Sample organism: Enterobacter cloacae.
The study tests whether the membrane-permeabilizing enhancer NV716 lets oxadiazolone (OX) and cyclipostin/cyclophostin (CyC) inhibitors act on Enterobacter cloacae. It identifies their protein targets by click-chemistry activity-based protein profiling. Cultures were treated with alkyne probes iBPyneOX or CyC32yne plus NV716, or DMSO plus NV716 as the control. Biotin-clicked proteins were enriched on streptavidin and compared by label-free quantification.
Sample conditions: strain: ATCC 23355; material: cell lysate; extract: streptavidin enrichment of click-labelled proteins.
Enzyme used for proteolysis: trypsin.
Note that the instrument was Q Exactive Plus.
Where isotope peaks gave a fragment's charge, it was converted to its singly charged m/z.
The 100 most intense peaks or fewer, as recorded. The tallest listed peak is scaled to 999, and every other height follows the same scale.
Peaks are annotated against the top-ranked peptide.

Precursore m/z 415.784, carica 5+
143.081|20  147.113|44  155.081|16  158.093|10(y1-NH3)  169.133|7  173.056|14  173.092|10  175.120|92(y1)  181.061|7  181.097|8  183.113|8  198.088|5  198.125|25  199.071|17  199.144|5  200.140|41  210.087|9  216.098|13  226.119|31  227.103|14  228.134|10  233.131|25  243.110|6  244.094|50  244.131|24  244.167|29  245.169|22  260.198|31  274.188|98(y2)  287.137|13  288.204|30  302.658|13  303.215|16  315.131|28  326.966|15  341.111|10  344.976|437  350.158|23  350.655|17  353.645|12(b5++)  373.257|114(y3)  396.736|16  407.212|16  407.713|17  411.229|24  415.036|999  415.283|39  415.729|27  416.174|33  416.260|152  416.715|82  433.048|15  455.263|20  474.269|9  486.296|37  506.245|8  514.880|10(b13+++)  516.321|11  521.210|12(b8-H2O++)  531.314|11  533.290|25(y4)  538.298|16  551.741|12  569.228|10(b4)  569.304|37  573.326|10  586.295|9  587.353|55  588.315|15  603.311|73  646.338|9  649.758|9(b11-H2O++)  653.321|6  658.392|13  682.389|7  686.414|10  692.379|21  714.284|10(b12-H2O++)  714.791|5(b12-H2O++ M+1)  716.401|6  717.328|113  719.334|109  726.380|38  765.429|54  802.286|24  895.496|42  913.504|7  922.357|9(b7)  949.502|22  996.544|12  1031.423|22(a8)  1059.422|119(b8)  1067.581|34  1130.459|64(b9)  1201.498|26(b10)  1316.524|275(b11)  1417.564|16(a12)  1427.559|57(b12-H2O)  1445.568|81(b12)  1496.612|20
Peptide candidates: {"C(cam)RHDHSEHAADEPC(cam)VVR": 0.99}
Mods: carbamidomethylation on C1 and carbamidomethylation on C14 | Intensity explained: 24% | Backbone bonds with an ion: 12 of 16 | Measured neutral mass: 2073.884 Da | Order not shown by the fragments: C1-D4, S6-E7